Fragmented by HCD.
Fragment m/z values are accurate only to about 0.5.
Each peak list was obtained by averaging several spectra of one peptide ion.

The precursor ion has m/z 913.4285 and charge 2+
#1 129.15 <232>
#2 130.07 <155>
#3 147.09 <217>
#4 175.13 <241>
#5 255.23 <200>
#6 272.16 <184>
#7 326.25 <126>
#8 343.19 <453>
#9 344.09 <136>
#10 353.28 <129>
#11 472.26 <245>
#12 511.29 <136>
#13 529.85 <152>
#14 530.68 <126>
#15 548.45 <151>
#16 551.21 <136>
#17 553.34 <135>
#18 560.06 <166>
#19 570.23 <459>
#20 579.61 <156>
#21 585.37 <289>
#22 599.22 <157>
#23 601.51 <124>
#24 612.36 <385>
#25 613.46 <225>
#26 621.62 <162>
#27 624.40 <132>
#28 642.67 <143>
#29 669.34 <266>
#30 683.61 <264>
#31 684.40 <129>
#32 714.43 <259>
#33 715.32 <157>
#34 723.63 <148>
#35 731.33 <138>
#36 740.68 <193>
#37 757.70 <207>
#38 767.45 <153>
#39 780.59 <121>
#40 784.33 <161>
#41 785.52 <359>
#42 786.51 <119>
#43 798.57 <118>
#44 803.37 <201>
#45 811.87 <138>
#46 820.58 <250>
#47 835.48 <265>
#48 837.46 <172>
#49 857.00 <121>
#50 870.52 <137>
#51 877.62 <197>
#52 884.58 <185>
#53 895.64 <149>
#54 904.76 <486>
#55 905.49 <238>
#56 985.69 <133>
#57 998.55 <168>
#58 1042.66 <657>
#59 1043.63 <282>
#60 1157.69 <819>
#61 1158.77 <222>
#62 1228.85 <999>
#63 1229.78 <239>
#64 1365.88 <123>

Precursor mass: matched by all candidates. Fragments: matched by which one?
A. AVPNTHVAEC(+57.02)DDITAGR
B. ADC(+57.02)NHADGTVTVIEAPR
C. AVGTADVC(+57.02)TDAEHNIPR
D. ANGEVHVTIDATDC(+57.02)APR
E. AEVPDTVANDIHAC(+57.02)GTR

B fits best.

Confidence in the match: 0.99
Peak labels:
| m/z | ion |
|---|---|
| 175.13 | y1 |
| 255.23 | y2-NH3 |
| 272.16 | y2 |
| 326.25 | y3-NH3 |
| 343.19 | y3 |
| 472.26 | y4 |
| 570.23 | a5 |
| 579.61 | y11^2 |
| 585.37 | y5 |
| 612.36 | b12-H2O^2 |
| 669.34 | b6 |
| 683.61 | y13^2 |
| 740.68 | y14^2 |
| 767.45 | y7-H2O |
| 784.33 | b7 |
| 785.52 | y7 |
| 786.51 | y7 13C |
| 820.58 | y15^2 |
| 884.58 | y8 |
| 904.76 | prec-H2O^2 |
| 985.69 | y9 |
| 1042.66 | y10 |
| 1043.63 | y10 13C |
| 1157.69 | y11 |
| 1158.77 | y11 13C |
| 1228.85 | y12 |
| 1229.78 | y12 13C |
| 1365.88 | y13 |